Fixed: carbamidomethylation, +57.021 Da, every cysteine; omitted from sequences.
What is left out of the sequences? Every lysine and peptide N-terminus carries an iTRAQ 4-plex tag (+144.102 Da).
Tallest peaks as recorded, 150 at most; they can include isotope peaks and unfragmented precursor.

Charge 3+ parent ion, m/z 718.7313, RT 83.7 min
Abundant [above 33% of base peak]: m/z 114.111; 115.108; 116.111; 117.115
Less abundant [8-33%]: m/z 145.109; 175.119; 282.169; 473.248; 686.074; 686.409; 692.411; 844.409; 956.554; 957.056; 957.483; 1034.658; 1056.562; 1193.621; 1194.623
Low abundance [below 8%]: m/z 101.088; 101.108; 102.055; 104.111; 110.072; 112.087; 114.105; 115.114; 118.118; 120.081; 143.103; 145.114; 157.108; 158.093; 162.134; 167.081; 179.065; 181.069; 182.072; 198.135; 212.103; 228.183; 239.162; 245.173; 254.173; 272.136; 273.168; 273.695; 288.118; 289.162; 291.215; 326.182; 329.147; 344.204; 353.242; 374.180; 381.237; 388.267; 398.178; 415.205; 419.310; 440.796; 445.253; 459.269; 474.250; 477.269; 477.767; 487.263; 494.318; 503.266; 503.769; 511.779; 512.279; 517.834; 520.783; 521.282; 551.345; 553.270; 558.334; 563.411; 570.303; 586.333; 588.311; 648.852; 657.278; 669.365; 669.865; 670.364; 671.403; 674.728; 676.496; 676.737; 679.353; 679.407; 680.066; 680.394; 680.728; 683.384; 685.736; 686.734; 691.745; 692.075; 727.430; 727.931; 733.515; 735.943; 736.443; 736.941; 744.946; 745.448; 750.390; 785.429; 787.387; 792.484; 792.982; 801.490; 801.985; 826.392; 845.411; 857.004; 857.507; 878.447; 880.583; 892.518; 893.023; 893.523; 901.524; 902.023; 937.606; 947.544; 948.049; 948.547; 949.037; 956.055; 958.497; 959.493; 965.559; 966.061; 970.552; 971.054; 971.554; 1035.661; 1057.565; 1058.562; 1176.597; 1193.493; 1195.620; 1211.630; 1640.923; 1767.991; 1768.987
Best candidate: QAELPNRS(ph)PGFGIKK
Confidence: 0.99
Modified residues: phosphorylation on S8; Calculated mass: 2153.1724 Da; Precursor error: -0.1 ppm; Explained intensity: 58%; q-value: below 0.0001; From protein: Pre-mRNA-processing factor 40 homolog B (Prpf40b, Q80W14); Protein positions: 824-838; Species: Mus musculus; Residues whose order the peaks leave open: N6-R7
Assignments: 102.055 [imm. E] | 112.087 [imm. R-NH3] | 114.105 [reporter ion] | 114.111 [reporter ion] | 115.108 [reporter ion] | 115.114 [reporter ion] | 116.111 [reporter ion] | 117.115 [reporter ion] | 118.118 [reporter ion M+1] | 120.081 [imm. F] | 145.109 [tag ion] | 245.173 [a1] | 273.168 [b1] | 273.695 [y2-NH3^2] | 291.215 [y1] | 344.204 [b2] | 440.796 [y5^2] | 445.253 [a3] | 473.248 [b3] | 474.250 [b3 M+1] | 477.269 [b7^2] | 477.767 [b7^2 M+1] | 511.779 [b8-H3PO4^2] | 512.279 [b8-H3PO4^2 M+1] | 517.834 [y7^2] | 558.334 [a4] | 563.411 [y2] | 586.333 [b4] | 676.496 [y3] | 683.384 [b5] | 686.074 [precursor-H3PO4^3] | 686.409 [precursor-H3PO4^3 M+1] | 733.515 [y4] | 735.943 [y11-H3PO4^2] | 736.443 [y11-H3PO4^2 M+1] | 736.941 [y11-H3PO4^2 M+2] | 787.387 [b13-H2O^2] | 792.484 [y12-H3PO4^2] | 792.982 [y12-H3PO4^2 M+1] | 857.004 [y13-H3PO4^2] | 857.507 [y13-H3PO4^2 M+1] | 880.583 [y5] | 892.518 [y14-H3PO4^2] | 893.023 [y14-H3PO4^2 M+1] | 893.523 [y14-H3PO4^2 M+2] | 937.606 [y6] | 1034.658 [y7] | 1035.661 [y7 M+1]

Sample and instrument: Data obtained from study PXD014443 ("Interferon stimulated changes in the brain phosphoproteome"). Species sampled: Mus musculus. Conditions of this sample: material: primary astrocytes; extract: singly phosphorylated peptides; fraction: 2. Proteins were proteolysed with trypsin. Instrument for these spectra: Q Exactive.